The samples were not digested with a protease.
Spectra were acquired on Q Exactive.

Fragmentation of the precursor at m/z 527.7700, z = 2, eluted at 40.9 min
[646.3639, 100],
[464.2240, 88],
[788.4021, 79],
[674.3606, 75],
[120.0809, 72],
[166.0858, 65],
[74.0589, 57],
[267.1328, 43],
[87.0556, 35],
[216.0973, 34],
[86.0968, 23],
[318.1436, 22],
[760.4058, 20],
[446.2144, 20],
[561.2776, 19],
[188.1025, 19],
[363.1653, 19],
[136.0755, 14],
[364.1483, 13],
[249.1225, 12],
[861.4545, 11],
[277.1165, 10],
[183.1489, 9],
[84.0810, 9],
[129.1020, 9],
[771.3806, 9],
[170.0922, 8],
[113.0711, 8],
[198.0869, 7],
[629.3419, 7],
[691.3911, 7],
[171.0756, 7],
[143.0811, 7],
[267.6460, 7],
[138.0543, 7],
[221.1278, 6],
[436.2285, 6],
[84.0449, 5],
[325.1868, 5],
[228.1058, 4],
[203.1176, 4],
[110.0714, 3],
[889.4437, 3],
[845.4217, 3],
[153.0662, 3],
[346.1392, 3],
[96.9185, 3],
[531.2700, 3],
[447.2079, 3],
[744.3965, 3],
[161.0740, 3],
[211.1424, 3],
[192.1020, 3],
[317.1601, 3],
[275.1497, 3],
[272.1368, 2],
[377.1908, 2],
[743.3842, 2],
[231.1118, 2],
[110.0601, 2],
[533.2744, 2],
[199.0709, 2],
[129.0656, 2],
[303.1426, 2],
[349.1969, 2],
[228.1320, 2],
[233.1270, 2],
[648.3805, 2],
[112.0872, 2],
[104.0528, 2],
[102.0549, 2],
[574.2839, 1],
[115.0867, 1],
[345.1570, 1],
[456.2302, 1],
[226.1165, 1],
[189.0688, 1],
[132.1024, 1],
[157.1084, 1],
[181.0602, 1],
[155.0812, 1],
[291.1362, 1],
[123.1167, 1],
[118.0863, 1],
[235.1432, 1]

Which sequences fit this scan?
RYGSPINTF
Chance of being right: 99%
Lower-ranked matches: -

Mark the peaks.
a(6): 646.3639
b(4): 464.2240
b(7): 788.4021
b(6): 674.3606
immonium F: 120.0809
y(1): 166.0858
immonium T: 74.0589
y(2): 267.1328
immonium N: 87.0556
int. NT: 216.0973
immonium L/I: 86.0968
a(7): 760.4058
b(4)-H2O: 446.2144
b(5): 561.2776
int. NT-CO: 188.1025
y(3)-H2O: 363.1653
immonium Y: 136.0755
y(3)-NH3: 364.1483
y(2)-H2O: 249.1225
a(8): 861.4545
int. PI-CO: 183.1489
b(7)-NH3: 771.3806
int. NT-H2O: 198.0869
a(4): 436.2285
int. PIN: 325.1868
b(8): 889.4437
int. PI: 211.1424
b(5)-H2O++: 272.1368
b(3): 377.1908
b(2)-NH3: 303.1426
a(3): 349.1969
int. IN: 228.1320
immonium R-NH3: 112.0872
y(5)-NH3: 574.2839